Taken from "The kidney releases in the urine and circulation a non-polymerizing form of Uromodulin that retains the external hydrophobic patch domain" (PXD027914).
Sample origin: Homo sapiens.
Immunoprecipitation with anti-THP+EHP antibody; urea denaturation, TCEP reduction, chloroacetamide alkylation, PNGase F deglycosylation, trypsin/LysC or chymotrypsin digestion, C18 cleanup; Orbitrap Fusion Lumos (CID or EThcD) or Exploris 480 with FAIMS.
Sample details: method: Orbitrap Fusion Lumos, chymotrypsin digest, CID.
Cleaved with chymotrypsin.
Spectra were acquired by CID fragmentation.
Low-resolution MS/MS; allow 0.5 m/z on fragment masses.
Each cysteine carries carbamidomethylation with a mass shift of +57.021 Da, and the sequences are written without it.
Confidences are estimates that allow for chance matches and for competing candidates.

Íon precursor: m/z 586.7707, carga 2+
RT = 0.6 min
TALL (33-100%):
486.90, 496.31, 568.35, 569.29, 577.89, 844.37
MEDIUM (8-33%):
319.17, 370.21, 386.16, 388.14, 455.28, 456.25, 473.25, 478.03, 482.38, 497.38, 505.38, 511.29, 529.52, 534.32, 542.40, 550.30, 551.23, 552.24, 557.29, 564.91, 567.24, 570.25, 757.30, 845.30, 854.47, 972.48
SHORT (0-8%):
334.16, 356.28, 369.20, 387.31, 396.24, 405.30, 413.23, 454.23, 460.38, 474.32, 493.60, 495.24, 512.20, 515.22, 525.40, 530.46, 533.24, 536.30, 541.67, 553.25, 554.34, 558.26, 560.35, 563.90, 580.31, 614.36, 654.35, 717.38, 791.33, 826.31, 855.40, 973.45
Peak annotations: 319.17 [y2], 757.30 [y6], 844.37 [y7], 972.48 [y8], 486.90 [y8(2+)], 536.30 [y9(2+)], 473.25 [b5], 717.38 [b7], 854.47 [b8], 496.31 [b9(2+)], 567.24 [y4-H2O], 826.31 [y7-H2O], 455.28 [b5-H2O], 560.35 [a6], 577.89 [precursor-H2O(2+)], 845.30 [y7 isotope], 855.40 [b8 isotope]
Candidate sequences: {"TVKSGDEHHY": "99%"}
Modifications: none
Elemental formula: C50H73N15O18
Share of listed intensity explained: 47%
Bonds covered: 8 of 9
Observed mass: 1171.527 Da
Order not fixed by the main ion series: D6-E7